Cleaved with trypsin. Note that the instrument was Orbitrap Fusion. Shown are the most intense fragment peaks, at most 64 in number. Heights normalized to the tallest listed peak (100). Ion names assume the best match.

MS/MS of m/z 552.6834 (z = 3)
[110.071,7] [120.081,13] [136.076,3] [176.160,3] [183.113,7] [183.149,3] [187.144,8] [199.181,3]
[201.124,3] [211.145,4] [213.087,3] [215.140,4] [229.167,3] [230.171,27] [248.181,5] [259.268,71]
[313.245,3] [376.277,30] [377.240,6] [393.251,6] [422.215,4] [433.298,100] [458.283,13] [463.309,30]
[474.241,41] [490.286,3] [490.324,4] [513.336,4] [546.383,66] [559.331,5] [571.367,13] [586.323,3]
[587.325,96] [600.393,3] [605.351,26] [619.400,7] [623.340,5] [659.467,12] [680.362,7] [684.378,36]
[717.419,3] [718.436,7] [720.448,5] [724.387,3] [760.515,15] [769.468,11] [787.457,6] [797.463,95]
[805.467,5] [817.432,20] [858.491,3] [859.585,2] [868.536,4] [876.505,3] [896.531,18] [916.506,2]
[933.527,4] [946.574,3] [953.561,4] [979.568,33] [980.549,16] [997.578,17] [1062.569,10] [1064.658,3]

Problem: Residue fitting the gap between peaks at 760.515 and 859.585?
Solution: A difference of 99.070 is observed; it matches valine (V), residue mass 99.068.

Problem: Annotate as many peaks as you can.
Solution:
mz,ion
183.113,internal VT-H2O
183.149,internal IP-CO
187.144,internal TL-CO
201.124,internal VT
211.145,internal IP
215.140,internal TL
230.171,cleaved tag
376.277,y1
433.298,y2
474.241,b2
546.383,y3
559.331,a3
587.325,b3
659.467,y4
684.378,b4
760.515,y5
769.468,a5
797.463,b5
859.585,y6
868.536,a6
896.531,b6
979.568,b7-H2O
997.578,b7

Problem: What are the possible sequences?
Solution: [+229.1629]-EDIPLVTLIGK[+229.1629]
ID confidence: confident
Could also be: none close
Further peaks fit a co-eluting peptide: [+229.1629]-VEIFSAGEIVDVTGVSK[+229.1629]/4 at m/z 552.82, with b2 458.283, y2 463.309, b3 571.367, y4 619.400, b4 718.436, y5 720.448, b5 805.467, b6 876.505, b7 933.527, b8 1062.569